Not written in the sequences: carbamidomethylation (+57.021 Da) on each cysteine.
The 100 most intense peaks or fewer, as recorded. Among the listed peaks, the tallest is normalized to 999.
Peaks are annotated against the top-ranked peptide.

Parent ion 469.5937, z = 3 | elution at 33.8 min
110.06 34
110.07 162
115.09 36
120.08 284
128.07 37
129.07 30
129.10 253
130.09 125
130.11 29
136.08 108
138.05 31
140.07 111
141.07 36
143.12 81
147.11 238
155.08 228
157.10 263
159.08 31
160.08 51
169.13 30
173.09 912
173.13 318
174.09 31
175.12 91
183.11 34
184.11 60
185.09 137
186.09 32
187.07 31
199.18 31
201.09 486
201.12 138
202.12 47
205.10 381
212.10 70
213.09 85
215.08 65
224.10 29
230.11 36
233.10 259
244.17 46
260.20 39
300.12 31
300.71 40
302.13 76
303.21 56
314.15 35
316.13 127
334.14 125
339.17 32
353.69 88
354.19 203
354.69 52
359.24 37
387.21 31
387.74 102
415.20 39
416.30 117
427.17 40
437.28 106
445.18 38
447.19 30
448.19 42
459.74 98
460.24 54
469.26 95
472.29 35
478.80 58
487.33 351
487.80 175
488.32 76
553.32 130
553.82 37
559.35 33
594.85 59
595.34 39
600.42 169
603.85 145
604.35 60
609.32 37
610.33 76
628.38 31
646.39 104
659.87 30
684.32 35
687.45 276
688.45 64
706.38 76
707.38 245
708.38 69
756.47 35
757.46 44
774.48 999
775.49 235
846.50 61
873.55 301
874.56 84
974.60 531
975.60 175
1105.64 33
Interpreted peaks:
mz,ion
147.11,y(1) +K
303.21,y(2) +R
416.30,y(3) +I
487.33,y(4) +A
244.17,y(4)++
600.42,y(5) +L
300.71,y(5)++
687.45,y(6) +S
774.48,y(7) +S
387.74,y(7)++
873.55,y(8) +V
437.28,y(8)++
974.60,y(9) +T
487.80,y(9)++
1105.64,y(10) +M
553.32,y(10)++
603.85,y(11)++ +T
201.09,b(2) +AE
302.13,b(3) +T
129.10,y(1)-H2O
130.09,y(1)-NH3
756.47,y(7)-H2O
757.46,y(7)-NH3
478.80,y(9)-H2O++
594.85,y(11)-H2O++
173.09,a(2)
173.13,internal-TV-CO
183.11,internal-TV-H2O
201.12,internal-TV
205.10,internal-TM-CO
215.08,internal-TM-H2O
233.10,internal-TM
316.13,internal-TMT-H2O
334.14,internal-TMT
130.11,y(1)-H2O iso1
174.09,a(2) iso1
553.82,y(10)++ iso1
595.34,y(11)-H2O++ iso1
604.35,y(11)++ iso1
688.45,y(6) iso1
775.49,y(7) iso1
874.56,y(8) iso1
975.60,y(9) iso1
Putative peptide: AETMTVSSLAIRK (prob. 99%)
Mods: none | Error: -0.4 ppm | Matched intensity: 66% | Bonds covered: 11 of 12 | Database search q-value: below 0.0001 | Order not shown by the fragments: A1-E2

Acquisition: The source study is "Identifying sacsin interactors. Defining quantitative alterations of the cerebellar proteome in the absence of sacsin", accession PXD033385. Organisms in this study: Homo sapiens and Mus musculus. The sample: strain: C57BL/6; material: cerebellum; genotype: wild type; extract: whole tissue lysate (8 M urea); method: Orbitrap Exploris 480. enzyme=trypsin. Fragmentation was carried out by HCD.